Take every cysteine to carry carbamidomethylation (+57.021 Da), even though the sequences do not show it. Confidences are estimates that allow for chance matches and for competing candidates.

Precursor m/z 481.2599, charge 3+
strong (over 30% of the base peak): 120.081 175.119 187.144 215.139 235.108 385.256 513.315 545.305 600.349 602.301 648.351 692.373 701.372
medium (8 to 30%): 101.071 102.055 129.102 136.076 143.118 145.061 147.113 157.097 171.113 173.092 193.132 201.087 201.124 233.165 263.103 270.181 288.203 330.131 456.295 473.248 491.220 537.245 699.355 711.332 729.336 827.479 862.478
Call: TLAEEAGGLSGAPLR, confident
Elemental formula: C61H104N18O22
Matched intensity: 37%
Bonds covered: 9 of 14
Explained peaks: Imm-E (102.055), y1 (175.119), a2 (187.144), y3++ (193.132), b2 (215.139), y2 (288.203), int(AEE) (330.131), y3 (385.256), y4 (456.295), y5 (513.315), y6 (600.349), b8-H2O (711.332), b8 (729.336), y9 (827.479)
Likely co-fragmented peptide: VGLFGGAGVGK (2+, m/z 481.28): y1 (147.113), b2 (157.097), b3 (270.181), y7 (545.305), y8 (692.373), y10 (862.478)

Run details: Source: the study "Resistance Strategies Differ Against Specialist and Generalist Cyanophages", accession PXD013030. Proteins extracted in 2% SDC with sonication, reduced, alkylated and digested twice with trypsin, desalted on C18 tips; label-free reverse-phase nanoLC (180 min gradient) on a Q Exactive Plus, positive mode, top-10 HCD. Conditions of this sample: organism: Synechococcus; treatment: cyanophage infection. Proteolytic enzyme: trypsin. Ions fragmented via HCD.